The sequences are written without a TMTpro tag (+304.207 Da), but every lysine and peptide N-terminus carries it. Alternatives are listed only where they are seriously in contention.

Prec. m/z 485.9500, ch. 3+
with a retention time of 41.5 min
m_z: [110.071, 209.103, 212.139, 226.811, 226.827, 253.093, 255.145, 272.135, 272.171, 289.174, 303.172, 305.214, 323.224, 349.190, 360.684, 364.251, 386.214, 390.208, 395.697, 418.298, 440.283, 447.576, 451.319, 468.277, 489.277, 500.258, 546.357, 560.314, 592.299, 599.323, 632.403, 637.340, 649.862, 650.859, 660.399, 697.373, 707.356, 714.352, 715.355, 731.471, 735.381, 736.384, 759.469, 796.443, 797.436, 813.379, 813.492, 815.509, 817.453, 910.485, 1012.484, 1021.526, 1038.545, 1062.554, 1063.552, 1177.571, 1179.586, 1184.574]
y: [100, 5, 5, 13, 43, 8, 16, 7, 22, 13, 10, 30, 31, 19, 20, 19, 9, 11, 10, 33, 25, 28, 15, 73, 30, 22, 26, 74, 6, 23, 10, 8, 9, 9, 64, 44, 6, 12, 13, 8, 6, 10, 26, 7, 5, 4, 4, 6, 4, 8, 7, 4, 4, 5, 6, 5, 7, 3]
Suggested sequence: LQNVHAVTNR
Confidence in the match: firm, 99%
Precursor mass error: +0.2 ppm
Intensity explained: 48%
Bond coverage: 7 of 9
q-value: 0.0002
Protein match: DNA-directed RNA polymerase subunit beta' (rpoC, Q6MJ10)
Protein positions: 946-955
Protein's organism: Bdellovibrio bacteriovorus
Precursor neutral mass: 1454.828 Da
Order taken from the database: T8-R10
Labelled peaks: 110.071 is immonium H, 209.103 is int. HA, 272.135 is y2-17, 305.214 is tag ion, 349.190 is y6^2, 390.208 is y3, 418.298 is b1, 489.277 is y4, 546.357 is b2, 560.314 is y5, 632.403 is a3, 660.399 is b3, 697.373 is y6, 731.471 is a4, 759.469 is b4, 796.443 is y7, 910.485 is y8, 1021.526 is y9-17, 1038.545 is y9

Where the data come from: The sample was obtained from Bdellovibrio bacteriovorus HD100. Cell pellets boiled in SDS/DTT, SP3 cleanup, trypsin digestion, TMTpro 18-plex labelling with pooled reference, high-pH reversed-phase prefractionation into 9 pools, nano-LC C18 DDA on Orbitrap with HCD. Digestion enzyme: trypsin. What were the spectra measured on? Orbitrap Fusion Lumos.